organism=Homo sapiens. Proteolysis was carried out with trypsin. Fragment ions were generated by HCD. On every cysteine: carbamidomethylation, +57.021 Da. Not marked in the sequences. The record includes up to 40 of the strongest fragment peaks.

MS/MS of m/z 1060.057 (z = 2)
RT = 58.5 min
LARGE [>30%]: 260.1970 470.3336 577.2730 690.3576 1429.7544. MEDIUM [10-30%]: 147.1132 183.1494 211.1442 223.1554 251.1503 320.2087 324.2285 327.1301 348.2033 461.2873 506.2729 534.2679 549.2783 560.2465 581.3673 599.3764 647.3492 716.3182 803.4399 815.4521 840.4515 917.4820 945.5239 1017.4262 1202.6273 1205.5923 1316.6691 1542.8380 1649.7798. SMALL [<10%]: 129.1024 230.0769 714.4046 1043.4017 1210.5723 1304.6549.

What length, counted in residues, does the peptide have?
A total of 19 residues.

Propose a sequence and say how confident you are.
* (carb)-GEPLHIINSSNVTDEPLLK | 99%

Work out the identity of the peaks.
mz,ion
470.3336,y4+
577.2730,b5+
260.1970,y2+
1429.7544,y13+
690.3576,b6+
211.1442,int PL
549.2783,a5+
599.3764,y5+
1542.8380,y14+
327.1301,b3+
803.4399,b7+
348.2033,int PLH
183.1494,int PL-CO
1316.6691,y12+
223.1554,int LH-CO
251.1503,int LH
815.4521,y7+
581.3673,y5-H2O+
1649.7798,b15+
147.1132,y1+
1205.5923,b11+
324.2285,int PLL
461.2873,int PLHI
840.4515,y15++
917.4820,b8+
1202.6273,y11+
506.2729,y9-NH3++
945.5239,y17++
714.4046,y6+
129.1024,y1-H2O+
1304.6549,b12+
230.0769,b2+

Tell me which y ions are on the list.
y1, y2, y4, y5, y6, y7, y11, y12, y13, y14, y15 and y17.

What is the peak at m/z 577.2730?
The ion b5+ accounts for m/z 577.2730: the first 5 residues (GEPLH), charge 1+.

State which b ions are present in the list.
b2, b3, b5, b6, b7, b8, b11, b12 and b15.

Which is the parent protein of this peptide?
Intermembrane lipid transfer protein VPS13C (VPS13C, Q709C8), residues 1489 to 1507.